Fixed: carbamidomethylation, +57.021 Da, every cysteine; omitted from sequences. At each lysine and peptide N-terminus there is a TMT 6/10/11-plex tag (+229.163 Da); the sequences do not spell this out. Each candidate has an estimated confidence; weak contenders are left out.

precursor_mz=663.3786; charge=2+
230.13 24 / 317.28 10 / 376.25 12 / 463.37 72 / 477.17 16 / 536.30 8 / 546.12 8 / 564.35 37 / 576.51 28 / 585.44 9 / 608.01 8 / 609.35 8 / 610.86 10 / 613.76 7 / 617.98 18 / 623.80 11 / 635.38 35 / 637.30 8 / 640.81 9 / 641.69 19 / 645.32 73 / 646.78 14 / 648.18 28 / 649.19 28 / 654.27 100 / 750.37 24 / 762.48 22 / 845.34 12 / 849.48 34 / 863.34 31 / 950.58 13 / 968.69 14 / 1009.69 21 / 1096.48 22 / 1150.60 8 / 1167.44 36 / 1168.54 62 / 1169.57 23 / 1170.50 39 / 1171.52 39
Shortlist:
#1 SCSVSISK (prob. 0.99)
Elemental formula: C50[13C]8H102N12[15N]2O18S | Calculated mass: 1324.7426 Da | Explained intensity: 52% | Bond coverage: 6 of 7 | Source protein: GTPase-activating protein BEM2/IPL2 (BEM2, P39960) | Organism: Saccharomyces cerevisiae | Measured neutral mass: 1324.743 Da
Explained peaks:
230.13 24 (none) / 317.28 10 (b1) / 376.25 12 (y1) / 463.37 72 (y2) / 477.17 16 (b2) / 536.30 8 (a3) / 546.12 8 (b3-H2O) / 564.35 37 (b3) / 576.51 28 (y3) / 585.44 9 (none) / 608.01 8 (none) / 609.35 8 (none) / 610.86 10 (none) / 613.76 7 (none) / 617.98 18 (none) / 623.80 11 (none) / 635.38 35 (none) / 637.30 8 (none) / 640.81 9 (none) / 641.69 19 (none) / 645.32 73 (b4-H2O) / 646.78 14 (none) / 648.18 28 (none) / 649.19 28 (none) / 654.27 100 (prec-H2O^2+) / 750.37 24 (b5) / 762.48 22 (y5) / 845.34 12 (b6-H2O) / 849.48 34 (y6) / 863.34 31 (b6) / 950.58 13 (b7) / 968.69 14 (none) / 1009.69 21 (y7) / 1096.48 22 (none) / 1150.60 8 (none) / 1167.44 36 (none) / 1168.54 62 (none) / 1169.57 23 (none) / 1170.50 39 (none) / 1171.52 39 (none)

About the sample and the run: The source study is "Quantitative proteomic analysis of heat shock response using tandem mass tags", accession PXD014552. Species: Saccharomyces cerevisiae. The sample: run type: fraction series; method: TMT 2-plex, multinotch SPS-MS3, Orbitrap Fusion; fraction: fraction 19. Low-resolution MS/MS; allow 0.5 m/z on fragment masses.